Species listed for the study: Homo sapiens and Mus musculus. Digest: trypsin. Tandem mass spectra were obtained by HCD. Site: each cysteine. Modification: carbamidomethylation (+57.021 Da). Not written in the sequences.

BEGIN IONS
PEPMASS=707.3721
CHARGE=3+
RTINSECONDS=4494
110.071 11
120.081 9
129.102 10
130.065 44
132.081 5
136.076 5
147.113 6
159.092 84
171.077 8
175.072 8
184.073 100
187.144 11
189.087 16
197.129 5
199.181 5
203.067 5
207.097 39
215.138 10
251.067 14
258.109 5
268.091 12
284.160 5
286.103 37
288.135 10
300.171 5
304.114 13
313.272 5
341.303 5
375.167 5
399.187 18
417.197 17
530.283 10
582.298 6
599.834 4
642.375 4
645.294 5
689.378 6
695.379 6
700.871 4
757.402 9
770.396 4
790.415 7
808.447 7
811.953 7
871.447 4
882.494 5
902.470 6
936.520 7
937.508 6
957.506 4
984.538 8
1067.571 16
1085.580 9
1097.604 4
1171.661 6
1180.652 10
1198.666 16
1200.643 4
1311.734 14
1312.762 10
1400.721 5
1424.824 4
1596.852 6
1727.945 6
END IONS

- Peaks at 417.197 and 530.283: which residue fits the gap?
  The gap equals 113.086 and corresponds to leucine or isoleucine (L/I), which has a residue mass of 113.084.

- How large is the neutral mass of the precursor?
  It is 2119.094 Da, since (m/z − 1.00728) × 3 gives that value.

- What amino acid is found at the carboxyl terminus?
  S, that is, serine.

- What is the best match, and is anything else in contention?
  DSTLIMQLLRDNLTLWTS, probability 0.99

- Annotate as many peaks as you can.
  159.092 Imm-W
207.097 y2
286.103 b3-18
399.187 b4-18
417.197 b4
189.087 y2-18
304.114 b3
530.283 b5
757.402 b13^2
175.072 a2
1727.945 b15
1171.661 b10
902.470 b8
1596.852 b14-18
1400.721 b12
375.167 y3-18
203.067 b2
700.871 b12^2
957.506 b16^2
1200.643 y10-18